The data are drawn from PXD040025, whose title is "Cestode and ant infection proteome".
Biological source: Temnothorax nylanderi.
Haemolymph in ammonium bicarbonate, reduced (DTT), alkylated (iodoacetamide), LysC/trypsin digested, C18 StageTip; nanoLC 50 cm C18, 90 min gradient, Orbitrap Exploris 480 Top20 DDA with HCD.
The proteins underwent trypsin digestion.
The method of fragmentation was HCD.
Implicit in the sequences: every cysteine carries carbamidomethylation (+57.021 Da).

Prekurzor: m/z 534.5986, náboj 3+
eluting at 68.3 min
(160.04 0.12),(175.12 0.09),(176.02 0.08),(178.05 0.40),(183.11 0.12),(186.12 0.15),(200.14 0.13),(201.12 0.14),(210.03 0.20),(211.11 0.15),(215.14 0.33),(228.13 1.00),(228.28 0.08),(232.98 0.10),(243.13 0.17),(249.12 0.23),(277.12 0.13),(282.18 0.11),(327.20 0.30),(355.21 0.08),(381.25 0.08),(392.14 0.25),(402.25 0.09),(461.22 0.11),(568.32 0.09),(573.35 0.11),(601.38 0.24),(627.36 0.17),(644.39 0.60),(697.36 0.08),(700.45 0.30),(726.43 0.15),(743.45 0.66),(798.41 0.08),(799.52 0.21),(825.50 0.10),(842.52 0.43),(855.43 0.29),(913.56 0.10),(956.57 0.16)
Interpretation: LEFEDIGTEVNHAK (prob. 0.90)
Mods: none | Formula: C70H108N18O25 | Calculated monoisotopic mass: 1600.7733 Da | Precursor mass error: +0.4 ppm | Matched intensity: 16% | Bonds covered: 6 of 13 | Precursor neutral mass: 1600.774 Da | Residues whose order the peaks leave open: L1-E2, F3-I6, V10-N11, H12-K14
Peak annotations: 355.21 is y3 | 568.32 is y5 | 697.36 is y6 | 798.41 is y7 | 855.43 is y8 | 243.13 is b2 | 200.14 is y2-H2O | 201.12 is y2-NH3 | 215.14 is a2